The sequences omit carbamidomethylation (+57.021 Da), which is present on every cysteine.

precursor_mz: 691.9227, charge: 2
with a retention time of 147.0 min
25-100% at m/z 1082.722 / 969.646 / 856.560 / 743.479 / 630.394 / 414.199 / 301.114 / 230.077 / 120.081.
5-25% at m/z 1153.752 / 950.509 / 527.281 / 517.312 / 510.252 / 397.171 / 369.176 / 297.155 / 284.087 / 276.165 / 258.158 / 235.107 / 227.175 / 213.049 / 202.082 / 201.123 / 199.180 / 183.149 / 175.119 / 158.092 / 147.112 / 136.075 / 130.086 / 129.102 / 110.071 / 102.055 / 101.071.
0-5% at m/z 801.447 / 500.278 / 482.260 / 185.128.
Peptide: NDALLLLIQLTR (confidence 99%)
PTMs: none | Intensity explained: 79% | Bonds covered: 9 of 11 | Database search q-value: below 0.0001 | Protein match: General vesicular transport factor p115 (MEDL_51634, A0A8S3U061) | Observed mass: 1381.831 Da
Peak identities:
b3	301.114
y7	856.560
y8	969.646
y6	743.479
b2	230.077
y5	630.394
b4	414.199
y9	1082.722
y4	517.312
y1	175.119
y10	1153.752
b5-NH3	510.252
y2	276.165
b5	527.281
internal LL	227.175
b2-NH3	213.049
internal LL-CO	199.180
a2	202.082
y2-H2O	258.158
b3-NH3	284.087
y1-NH3	158.092
immonium Q	101.071
b4-NH3	397.171
internal AL	185.128
y4-NH3	500.278

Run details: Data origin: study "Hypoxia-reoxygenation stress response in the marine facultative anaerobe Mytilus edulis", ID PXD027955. Species sampled: Mytilus edulis. Conditions of this sample: material: digestive gland mitochondria; extract: phosphoprotein enrichment; treatment: normoxic control. Proteolysis: trypsin. Data acquired on Q Exactive.